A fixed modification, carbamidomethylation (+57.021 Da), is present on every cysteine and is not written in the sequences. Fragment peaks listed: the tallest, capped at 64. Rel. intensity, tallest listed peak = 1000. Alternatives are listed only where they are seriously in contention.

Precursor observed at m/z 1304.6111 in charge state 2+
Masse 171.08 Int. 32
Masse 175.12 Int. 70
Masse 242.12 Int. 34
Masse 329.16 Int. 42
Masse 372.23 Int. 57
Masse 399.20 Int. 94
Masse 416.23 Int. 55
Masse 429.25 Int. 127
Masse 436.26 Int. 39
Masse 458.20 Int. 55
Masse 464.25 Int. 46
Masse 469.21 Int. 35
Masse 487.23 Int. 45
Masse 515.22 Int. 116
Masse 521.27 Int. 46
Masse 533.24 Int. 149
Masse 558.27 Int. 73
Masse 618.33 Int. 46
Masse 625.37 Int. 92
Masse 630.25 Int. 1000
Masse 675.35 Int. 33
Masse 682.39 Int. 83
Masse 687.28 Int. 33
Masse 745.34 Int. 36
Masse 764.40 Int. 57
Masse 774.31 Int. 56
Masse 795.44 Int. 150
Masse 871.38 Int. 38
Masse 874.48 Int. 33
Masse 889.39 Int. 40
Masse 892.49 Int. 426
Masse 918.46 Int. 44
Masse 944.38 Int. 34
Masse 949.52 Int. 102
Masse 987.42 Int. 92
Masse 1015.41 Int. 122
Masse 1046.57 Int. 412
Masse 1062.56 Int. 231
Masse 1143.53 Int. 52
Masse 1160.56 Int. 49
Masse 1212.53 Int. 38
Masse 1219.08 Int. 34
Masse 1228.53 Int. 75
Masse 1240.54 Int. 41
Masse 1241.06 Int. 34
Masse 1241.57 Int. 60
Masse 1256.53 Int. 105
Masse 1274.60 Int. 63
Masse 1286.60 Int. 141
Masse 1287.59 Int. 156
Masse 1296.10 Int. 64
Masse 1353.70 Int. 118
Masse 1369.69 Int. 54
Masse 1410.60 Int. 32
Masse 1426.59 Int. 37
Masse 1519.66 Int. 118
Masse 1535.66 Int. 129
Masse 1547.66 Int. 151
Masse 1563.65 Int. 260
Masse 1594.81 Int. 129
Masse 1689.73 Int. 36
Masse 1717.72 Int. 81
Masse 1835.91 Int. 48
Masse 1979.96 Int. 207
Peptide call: GDRGENGSP(ox)GAP(ox)GAP(ox)GHPGPP(ox)GPVGPAGK
Match probability: 50%
Next best: GDRGENGSP(ox)GAP(ox)GAPGHP(ox)GPP(ox)GPVGPAGK (10%); GDRGENGSP(ox)GAPGAP(ox)GHP(ox)GPP(ox)GPVGPAGK (10%)
The doubt is over which residue is modified.
Measured neutral mass: 2607.208 Da
Peak annotations (top candidate): 242.12: int(P(ox)GA), 329.16: b3+, 372.23: y4+, 429.25: y5+, 458.20: int(DRGE), 464.25: int(PP(ox)GPV), 487.23: a5+, 515.22: b5+, 625.37: y7+, 682.39: y8+, 795.44: y9+, 892.49: y10+, 918.46: y21++, 949.52: y11+, 1046.57: y12+, 1296.10: precursor-NH3++, 1353.70: y15+, 1594.81: y18+, 1835.91: y21+, 1979.96: y23+

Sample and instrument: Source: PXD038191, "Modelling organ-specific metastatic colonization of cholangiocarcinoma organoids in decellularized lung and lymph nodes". Material from Homo sapiens was analysed. Sample details: material: decellularized lung tissue. Enzyme: trypsin. Acquired on Orbitrap Fusion Lumos with HCD.